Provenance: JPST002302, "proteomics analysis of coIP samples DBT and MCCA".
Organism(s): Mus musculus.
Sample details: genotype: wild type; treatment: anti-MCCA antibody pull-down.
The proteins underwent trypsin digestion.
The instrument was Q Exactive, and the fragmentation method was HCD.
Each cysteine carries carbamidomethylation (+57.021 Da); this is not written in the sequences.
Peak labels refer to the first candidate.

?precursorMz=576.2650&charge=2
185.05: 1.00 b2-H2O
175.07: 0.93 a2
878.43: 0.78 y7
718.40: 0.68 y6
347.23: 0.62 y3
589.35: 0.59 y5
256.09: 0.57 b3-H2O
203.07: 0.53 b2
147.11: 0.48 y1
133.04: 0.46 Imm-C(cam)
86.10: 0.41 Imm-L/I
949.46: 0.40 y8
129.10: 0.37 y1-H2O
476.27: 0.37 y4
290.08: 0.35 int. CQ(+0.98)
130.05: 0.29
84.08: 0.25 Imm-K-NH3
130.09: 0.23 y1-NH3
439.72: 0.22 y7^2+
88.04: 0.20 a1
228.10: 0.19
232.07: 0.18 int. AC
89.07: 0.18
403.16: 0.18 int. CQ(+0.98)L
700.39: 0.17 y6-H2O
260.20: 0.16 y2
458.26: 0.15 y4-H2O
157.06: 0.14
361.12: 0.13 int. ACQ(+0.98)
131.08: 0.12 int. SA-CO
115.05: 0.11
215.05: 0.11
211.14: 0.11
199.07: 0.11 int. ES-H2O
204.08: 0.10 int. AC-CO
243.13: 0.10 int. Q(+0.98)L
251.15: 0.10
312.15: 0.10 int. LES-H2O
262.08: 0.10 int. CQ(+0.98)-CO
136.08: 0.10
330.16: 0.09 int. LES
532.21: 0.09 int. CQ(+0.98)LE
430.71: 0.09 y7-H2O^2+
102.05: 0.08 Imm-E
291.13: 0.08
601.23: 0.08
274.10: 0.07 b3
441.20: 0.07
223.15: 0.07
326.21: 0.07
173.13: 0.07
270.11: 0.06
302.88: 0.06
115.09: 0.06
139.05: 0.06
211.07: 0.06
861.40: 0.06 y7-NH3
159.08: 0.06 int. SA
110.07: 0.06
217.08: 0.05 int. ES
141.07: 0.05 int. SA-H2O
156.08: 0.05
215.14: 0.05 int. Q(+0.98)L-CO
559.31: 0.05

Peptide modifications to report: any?
Yes, modified as follows: deamidation on Q5.

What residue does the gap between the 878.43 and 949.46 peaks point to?
The gap amounts to 71.03; the matching residue is alanine (A) at residue mass 71.04.

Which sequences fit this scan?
{"DSACQ(+0.98)LESLK": 0.99}

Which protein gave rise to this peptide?
Ribonuclease inhibitor (Rnh1, Q91VI7), residues 191 to 200.

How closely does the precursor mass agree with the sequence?
m/z (calc) = 576.2661; error = -1.9 ppm.

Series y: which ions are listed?
y1, y2, y3, y4, y5, y6, y7 and y8.

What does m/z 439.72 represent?
For m/z 439.72, the assignment is y7^2+: the last 7 residues (CQLESLK), charge 2+.